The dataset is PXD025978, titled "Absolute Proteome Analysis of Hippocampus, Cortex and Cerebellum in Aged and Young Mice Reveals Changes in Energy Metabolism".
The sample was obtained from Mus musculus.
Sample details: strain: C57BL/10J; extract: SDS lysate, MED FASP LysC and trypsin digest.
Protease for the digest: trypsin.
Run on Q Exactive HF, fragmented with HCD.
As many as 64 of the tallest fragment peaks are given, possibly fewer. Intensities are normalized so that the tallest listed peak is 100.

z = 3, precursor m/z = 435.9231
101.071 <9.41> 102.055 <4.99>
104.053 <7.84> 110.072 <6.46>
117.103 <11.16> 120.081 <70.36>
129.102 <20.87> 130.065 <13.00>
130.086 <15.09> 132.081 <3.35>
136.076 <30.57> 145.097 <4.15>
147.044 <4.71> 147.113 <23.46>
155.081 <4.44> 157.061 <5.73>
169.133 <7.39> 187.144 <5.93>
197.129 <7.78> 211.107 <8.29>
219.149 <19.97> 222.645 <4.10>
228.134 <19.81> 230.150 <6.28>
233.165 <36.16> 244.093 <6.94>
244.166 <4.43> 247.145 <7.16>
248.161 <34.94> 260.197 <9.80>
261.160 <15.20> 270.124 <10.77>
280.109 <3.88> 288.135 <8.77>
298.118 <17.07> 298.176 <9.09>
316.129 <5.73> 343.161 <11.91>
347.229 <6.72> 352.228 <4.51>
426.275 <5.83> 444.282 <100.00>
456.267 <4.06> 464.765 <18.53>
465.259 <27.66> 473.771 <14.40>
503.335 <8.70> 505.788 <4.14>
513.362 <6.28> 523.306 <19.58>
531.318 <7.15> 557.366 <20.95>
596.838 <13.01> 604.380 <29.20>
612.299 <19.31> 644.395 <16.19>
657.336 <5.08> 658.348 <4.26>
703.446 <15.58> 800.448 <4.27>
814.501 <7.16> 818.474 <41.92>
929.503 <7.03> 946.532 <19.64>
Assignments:
mz,ion
120.08,immonium F
818.47,y7+
233.17,a2+
604.38,y5+
465.26,y8-NH3++
147.11,y1+
129.10,y1-H2O+
219.15,int. FV-CO
228.13,int. VQ
946.53,y8+
523.31,y9++
464.77,y8-H2O++
703.45,y6+
261.16,b2+
130.09,y1-NH3+
473.77,y8++
596.84,y10++
343.16,int. VQD
101.07,immonium Q
503.34,y4+
247.15,int. FV
929.50,y8-NH3+
244.09,int. QD
352.23,y6++
Proposed sequence: LFVQDVTTRVK
P(correct): 0.99
Monoisotopic mass: 1304.7452 Da
Observed mass: 1304.747 Da